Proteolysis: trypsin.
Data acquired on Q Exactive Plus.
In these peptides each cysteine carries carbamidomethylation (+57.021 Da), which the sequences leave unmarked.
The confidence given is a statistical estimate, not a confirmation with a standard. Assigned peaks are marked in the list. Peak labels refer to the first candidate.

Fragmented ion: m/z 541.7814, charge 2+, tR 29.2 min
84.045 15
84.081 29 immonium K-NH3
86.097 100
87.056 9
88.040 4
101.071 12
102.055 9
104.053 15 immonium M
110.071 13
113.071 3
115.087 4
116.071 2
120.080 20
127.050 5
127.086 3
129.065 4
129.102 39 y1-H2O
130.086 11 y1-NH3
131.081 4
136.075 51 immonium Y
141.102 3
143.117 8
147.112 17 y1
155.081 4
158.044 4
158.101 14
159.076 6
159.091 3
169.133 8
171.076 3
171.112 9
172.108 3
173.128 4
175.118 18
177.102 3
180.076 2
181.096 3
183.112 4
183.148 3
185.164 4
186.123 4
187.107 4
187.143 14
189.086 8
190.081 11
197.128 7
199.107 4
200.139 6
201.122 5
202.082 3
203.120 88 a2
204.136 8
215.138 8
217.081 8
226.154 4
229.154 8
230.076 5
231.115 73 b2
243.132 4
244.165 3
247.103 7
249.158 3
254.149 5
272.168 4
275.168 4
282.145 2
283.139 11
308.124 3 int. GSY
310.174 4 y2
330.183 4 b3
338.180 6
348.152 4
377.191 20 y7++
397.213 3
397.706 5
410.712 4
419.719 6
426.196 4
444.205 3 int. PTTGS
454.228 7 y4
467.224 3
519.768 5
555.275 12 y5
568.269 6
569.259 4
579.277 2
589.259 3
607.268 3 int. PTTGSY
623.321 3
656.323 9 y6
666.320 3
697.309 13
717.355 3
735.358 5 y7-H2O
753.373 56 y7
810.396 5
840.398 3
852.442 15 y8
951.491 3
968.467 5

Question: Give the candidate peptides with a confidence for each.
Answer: MVVPTTGSYK (very high, 99%)

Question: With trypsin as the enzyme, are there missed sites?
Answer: Count: 0.

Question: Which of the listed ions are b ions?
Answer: b2 and b3.

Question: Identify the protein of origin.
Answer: Proteasome subunit alpha type (PHATRDRAFT_5685, B7GCR3), residues 59 to 68.